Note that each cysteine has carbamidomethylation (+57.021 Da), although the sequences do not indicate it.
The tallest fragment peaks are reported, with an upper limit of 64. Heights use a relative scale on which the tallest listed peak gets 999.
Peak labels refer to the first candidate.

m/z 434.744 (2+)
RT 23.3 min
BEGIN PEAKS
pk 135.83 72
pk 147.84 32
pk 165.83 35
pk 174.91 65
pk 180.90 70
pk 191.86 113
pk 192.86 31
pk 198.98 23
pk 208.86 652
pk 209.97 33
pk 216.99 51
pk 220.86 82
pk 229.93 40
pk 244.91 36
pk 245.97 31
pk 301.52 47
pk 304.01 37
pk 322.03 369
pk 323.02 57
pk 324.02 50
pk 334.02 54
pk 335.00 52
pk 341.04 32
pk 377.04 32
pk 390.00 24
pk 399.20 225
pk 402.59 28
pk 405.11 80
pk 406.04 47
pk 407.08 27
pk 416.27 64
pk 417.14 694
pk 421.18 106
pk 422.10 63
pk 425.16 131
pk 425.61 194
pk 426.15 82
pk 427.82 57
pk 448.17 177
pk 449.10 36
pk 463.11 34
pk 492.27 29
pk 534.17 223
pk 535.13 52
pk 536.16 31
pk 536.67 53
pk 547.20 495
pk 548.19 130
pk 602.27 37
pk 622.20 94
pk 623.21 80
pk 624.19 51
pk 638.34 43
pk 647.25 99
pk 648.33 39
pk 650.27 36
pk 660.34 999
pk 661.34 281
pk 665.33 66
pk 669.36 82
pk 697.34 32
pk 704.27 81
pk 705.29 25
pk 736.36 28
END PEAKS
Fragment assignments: b2 = 208.86; b3-H2O = 304.01; b3 = 322.03; y6^2 = 399.20; b4 = 421.18; p-H2O^2 = 425.61; y3 = 448.17; y3 isotope = 449.10; b5 = 534.17; b5 isotope = 535.13; y4 = 547.20; y4 isotope = 548.19; y5 = 660.34; y5 isotope = 661.34
Suggested sequence: AHLVICR
Confidence: very strong, 99%
Formula: C37H65N13O9S
Monoisotopic mass: 867.4749 Da
Matched intensity: 55%
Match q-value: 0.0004
Precursor neutral mass: 867.473 Da

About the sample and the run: Sample species: Rhizobium cf. leguminosarum. Conditions of this sample: material: whole cell lysate; treatment: sulfoquinovose. Protease used: trypsin. Acquired on LTQ Orbitrap Elite with CID. MS2 resolution: low (0.5 m/z tolerance).